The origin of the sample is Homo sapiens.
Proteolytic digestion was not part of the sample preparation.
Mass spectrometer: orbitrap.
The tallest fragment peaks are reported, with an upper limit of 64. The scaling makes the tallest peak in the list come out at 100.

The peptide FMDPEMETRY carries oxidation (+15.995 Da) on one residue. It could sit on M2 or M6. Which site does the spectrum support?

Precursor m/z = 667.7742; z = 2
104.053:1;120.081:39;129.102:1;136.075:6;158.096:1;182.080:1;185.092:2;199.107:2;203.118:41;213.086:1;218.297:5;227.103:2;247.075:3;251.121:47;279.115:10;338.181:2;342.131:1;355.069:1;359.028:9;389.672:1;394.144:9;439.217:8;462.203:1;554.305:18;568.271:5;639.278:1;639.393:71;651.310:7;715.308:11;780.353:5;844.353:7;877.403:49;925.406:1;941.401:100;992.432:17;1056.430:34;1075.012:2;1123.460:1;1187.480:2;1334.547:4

What is seen for y5 at 715.308, y7 at 941.401 and y8 at 1056.430 fits M6 and does not fit M2. M6 is the modified position, so the peptide reads FMDPEM(+15.99)ETRY.

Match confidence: 99%
Peak assignments: 182.08 [y1], 338.18 [y2], 568.27 [y4], 715.31 [y5], 844.35 [y6], 941.40 [y7], 1056.43 [y8], 1187.48 [y9], 279.12 [b2], 394.14 [b3], 651.31 [y5-CH4SO], 780.35 [y6-CH4SO], 877.40 [y7-CH4SO], 462.20 [y7-H2O 2+], 992.43 [y8-CH4SO], 251.12 [a2], 185.09 [int DP-CO], 199.11 [int PE-CO], 213.09 [int DP], 227.10 [int PE], 247.08 [int MD], 342.13 [int DPE], 104.05 [imm. M], 120.08 [imm. F], 136.08 [imm. Y]